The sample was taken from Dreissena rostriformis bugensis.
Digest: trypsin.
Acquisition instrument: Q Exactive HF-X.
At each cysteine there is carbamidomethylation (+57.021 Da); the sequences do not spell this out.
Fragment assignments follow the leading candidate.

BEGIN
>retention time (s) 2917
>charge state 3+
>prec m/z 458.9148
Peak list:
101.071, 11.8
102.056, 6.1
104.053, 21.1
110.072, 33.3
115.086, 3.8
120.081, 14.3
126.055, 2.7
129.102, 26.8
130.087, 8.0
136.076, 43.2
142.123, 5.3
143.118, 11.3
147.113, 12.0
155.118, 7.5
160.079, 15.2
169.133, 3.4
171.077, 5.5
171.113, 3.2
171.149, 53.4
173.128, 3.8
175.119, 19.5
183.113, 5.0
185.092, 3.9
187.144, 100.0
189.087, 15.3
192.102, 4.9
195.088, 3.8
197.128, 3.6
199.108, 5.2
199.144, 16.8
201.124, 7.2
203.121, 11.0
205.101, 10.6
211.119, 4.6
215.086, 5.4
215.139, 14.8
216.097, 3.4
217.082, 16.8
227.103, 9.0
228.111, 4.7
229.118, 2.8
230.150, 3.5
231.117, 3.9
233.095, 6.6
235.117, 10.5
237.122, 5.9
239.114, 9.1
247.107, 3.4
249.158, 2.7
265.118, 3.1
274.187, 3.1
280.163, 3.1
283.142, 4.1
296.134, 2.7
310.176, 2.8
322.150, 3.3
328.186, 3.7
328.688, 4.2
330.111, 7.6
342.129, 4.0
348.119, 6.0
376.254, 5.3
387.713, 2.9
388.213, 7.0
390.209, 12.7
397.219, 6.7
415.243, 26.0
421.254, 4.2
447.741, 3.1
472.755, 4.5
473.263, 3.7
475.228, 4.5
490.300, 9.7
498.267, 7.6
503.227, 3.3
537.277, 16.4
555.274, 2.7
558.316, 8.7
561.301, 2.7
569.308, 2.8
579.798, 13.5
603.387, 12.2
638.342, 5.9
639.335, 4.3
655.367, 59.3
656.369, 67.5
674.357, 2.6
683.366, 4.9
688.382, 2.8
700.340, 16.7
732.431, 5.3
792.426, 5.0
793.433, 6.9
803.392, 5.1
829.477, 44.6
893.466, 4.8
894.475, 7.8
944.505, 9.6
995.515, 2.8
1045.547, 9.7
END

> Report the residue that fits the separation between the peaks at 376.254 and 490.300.
gap=114.046; residue=asparagine (N); residue mass=114.043

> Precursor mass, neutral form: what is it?
The m/z less the proton mass (1.00728), all multiplied by 3, is 1373.723 Da.

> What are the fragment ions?
a2 at 171.149, y7 at 829.477, y1-H2O at 129.102, y7++ at 415.243, immonium M at 104.053, b2 at 199.144, y10-H2O++ at 579.798, y5 at 603.387, y1 at 147.113, y9 at 1045.547, y4 at 490.300, y8 at 944.505, y1-NH3 at 130.087, immonium E at 102.056, y11++ at 638.342, y6 at 732.431, y3 at 376.254, y8++ at 472.755, internal DPE at 342.129, internal PEINT at 555.274

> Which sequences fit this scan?
VVMTDPEINTKK [high, 99%]

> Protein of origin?
Nuclear migration protein nudC (DPMN_055280, A0A9D4HQI4, Dreissena polymorpha), residues 264 to 275 (not unique: other genes encoding it, 1).

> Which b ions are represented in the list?
b2.

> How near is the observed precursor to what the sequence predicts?
Since the calculated m/z is 458.9148, the error works out to +0.1 ppm.